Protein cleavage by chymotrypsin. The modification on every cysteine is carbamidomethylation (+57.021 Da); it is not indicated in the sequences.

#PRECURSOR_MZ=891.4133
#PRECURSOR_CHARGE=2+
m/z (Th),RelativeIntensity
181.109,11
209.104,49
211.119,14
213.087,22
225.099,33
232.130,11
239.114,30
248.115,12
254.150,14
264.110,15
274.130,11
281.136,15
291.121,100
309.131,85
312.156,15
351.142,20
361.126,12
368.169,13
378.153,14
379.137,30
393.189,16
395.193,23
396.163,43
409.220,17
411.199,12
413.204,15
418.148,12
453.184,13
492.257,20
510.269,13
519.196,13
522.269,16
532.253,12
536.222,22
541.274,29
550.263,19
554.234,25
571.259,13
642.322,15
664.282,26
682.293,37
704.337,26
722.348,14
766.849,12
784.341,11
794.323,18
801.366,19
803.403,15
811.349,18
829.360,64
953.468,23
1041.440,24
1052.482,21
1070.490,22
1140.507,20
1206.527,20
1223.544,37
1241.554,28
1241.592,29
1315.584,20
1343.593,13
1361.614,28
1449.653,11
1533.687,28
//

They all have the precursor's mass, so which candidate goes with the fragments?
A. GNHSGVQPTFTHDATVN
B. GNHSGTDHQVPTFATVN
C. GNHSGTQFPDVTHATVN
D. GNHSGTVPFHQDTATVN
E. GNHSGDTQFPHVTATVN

Final answer: C, GNHSGTQFPDVTHATVN. Series b and y, matched ions: 5 for A, 6 for B, 14 for C, 6 for D and 6 for E.

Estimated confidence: near certain, 99%
Ion assignments:
* 181.109 = internal HA-CO
* 209.104 = internal HA
* 211.119 = internal TH-CO
* 213.087 = internal PD
* 225.099 = internal HS
* 232.130 = y2
* 239.114 = internal TH
* 281.136 = a3
* 291.121 = b3-H2O
* 309.131 = b3
* 312.156 = internal PDV
* 368.169 = a4
* 378.153 = b4-H2O
* 379.137 = b4-NH3
* 396.163 = b4
* 409.220 = internal VTHA
* 411.199 = internal THAT
* 413.204 = internal PDVT
* 453.184 = b5
* 536.222 = b6-H2O
* 541.274 = y5
* 550.263 = internal PDVTH
* 554.234 = b6
* 642.322 = y6
* 664.282 = b7-H2O
* 682.293 = b7
* 766.849 = b15-H2O++
* 801.366 = a8
* 811.349 = b8-H2O
* 829.360 = b8
* 953.468 = y9
* 1041.440 = b10
* 1140.507 = b11
* 1223.544 = b12-H2O
* 1241.554 = b12
* 1449.653 = b14
* 1533.687 = b15-NH3